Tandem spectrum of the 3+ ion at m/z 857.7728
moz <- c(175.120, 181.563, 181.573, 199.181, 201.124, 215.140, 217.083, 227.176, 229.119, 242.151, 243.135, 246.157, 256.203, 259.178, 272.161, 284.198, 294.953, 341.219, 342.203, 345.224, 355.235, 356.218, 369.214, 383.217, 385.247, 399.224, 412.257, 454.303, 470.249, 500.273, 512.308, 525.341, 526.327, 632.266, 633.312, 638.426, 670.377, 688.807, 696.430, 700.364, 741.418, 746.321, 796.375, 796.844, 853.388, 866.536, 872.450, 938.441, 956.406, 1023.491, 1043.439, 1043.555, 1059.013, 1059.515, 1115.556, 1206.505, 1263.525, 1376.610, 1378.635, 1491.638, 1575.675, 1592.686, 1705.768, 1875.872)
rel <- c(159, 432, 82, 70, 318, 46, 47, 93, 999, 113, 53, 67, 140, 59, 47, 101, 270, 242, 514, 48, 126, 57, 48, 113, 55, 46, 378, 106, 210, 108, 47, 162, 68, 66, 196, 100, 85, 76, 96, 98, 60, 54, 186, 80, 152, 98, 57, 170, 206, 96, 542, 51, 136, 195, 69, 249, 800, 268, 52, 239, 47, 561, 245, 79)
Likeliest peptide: VELLAK(ac)K(ac)ITDLGYSC(cam)YYSHAR
Confidence: 90%
Modifications: acetylation on K6, acetylation on K7 and carbamidomethylation on C15
Elemental formula: C116H179N29O35S
Monoisotopic mass: 2570.2839 Da
Precursor mass error: +4.9 ppm
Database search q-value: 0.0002
From protein: ATP-dependent RNA helicase DHH1 (DHH1, P39517)
Protein positions: 296-316
Species: Saccharomyces cerevisiae
Observed mass: 2570.297 Da
Residues whose order the peaks leave open: V1-E2
Explained peaks:
ion	m/z
b2	229.119
y10	1263.525
y13	1592.686
y8	1043.439
b3	342.203
internal-AK(ac)K(ac)	412.257
a2	201.124
y11	1376.610
y9	1206.505
y14	1705.768
internal-K(ac)K(ac)	341.219
y12	1491.638
y4	470.249
y7	956.406
y5	633.312
y17++ 13C	1059.515
y6	796.375
y15++	938.441
internal-LAK(ac)K(ac)	525.341
y1	175.120
y14++	853.388
internal-K(ac)I-CO	256.203
y17++	1059.013
internal-LAK(ac)	355.235
y3	383.217
internal-AK(ac)	242.151
internal-K(ac)ITD	500.273
internal-K(ac)K(ac)I	454.303
internal-K(ac)I	284.198
b7	866.536
b6	696.430
y16++	1023.491
internal-LL	227.176
y13++	796.844
y15	1875.872
y11++	688.807
internal-LL-CO	199.181
y18++	1115.556
b5	526.327
y2	246.157
y10++	632.266
internal-ELL	356.218
internal-K(ac)IT	385.247
y12++	746.321
internal-EL	243.135
internal-TD	217.083
internal-IT	215.140

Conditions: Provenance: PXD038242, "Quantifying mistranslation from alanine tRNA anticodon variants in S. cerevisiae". Sample from Saccharomyces cerevisiae. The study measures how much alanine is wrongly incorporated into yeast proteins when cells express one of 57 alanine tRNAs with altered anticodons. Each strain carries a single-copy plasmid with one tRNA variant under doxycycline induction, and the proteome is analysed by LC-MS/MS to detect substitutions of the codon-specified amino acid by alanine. Sample details: material: cells; medium: medium lacking leucine and uracil. The peptides come from proteins digested with trypsin. Instrument = Orbitrap Eclipse; fragmentation = HCD.